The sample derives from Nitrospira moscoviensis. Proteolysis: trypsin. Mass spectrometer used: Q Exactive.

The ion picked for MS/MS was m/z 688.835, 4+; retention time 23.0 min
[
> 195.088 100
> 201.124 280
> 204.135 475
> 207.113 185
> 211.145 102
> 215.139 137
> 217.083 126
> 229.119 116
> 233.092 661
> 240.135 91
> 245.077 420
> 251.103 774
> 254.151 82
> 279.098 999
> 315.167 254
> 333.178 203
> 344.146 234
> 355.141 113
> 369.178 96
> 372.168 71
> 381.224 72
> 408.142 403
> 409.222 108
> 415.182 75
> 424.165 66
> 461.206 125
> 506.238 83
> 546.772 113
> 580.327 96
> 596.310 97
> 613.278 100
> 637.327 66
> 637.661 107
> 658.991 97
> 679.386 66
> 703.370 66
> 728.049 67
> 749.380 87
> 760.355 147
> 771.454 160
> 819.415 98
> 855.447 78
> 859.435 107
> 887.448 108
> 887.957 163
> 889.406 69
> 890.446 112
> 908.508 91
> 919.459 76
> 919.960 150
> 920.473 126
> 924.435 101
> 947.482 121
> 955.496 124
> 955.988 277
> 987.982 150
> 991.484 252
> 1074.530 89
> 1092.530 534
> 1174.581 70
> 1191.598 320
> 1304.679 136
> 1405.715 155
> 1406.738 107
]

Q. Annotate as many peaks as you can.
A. 195.088: int. HG; 201.124: int. SI; 204.135: y2; 215.139: int. IT; 217.083: int. DE-CO; 229.119: int. EV; 245.077: int. DE; 251.103: a2; 279.098: b2; 315.167: y3-H2O; 333.178: y3; 344.146: int. DEV; 408.142: b3; 409.222: int. ASIH; 415.182: int. DEVA; 546.772: y10 2+; 596.310: y11 2+; 658.991: y18 3+; 703.370: y13 2+; 749.380: y21 3+; 760.355: b7-H2O; 919.459: y17 2+; 919.960: y17 2+ isotope; 955.988: y18-CH4SO 2+; 987.982: y18 2+; 991.484: y9; 1074.530: y10-H2O; 1092.530: y10; 1174.581: y11-NH3; 1191.598: y11; 1304.679: y12

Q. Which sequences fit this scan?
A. YDEVASIHGM(ox)DITIVTTARTNDEGK
Confidence: very high, 99%

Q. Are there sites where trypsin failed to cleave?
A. 1 in total, after R19.

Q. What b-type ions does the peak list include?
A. b2 and b3.

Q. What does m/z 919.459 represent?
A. The ion observed at m/z 919.459 is y17 2+. It represents the last 17 residues (GMDITIVTTARTNDEGK), charge 2+.

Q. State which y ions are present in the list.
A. y2, y3, y9, y10, y11, y12, y13, y17, y18 and y21.